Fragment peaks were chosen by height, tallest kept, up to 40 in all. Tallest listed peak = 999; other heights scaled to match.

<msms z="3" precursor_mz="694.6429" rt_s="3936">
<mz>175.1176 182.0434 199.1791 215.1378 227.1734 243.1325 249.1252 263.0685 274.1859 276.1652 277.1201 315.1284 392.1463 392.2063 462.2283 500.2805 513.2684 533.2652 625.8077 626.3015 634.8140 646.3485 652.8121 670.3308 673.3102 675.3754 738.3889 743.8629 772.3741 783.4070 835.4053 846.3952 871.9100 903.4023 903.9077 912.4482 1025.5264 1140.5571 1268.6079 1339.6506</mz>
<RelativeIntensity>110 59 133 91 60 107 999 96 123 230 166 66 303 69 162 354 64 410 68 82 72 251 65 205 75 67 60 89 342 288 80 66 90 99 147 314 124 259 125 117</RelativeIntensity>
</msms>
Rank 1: M[Dioxidation]LDM[Oxidation]GFAQDIEHIAGETR, probability 90%
Modified residues: dioxidation on M1 and oxidation on M4
Elemental formula: C86H136N24O32S2
Error: -6.0 ppm
Share of listed intensity explained: 83%
Bonds covered: 15 of 17
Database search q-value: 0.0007
Peak labels: y1 175.1176; y2 276.1652; y4 462.2283; y5 533.2652; y6 646.3485; y7 783.4070; y7++ 392.2063; y8 912.4482; y9 1025.5264; y9++ 513.2684; y10 1140.5571; y11 1268.6079; y11++ 634.8140; y12 1339.6506; y12++ 670.3308; y13++ 743.8629; y14++ 772.3741; y16++ 903.4023; b2 277.1201; b3 392.1463; y11-H2O++ 625.8077; y11-NH3++ 626.3015; a2 249.1252; precursor-CH4SO+++ 673.3102; internal IE-CO 215.1378; internal IE 243.1325; internal DM[Oxidation] 263.0685; internal AQD 315.1284; y16++ isotope 903.9077

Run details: The proteins were cleaved with trypsin. Instrument and fragmentation method: Orbitrap Fusion Lumos, HCD.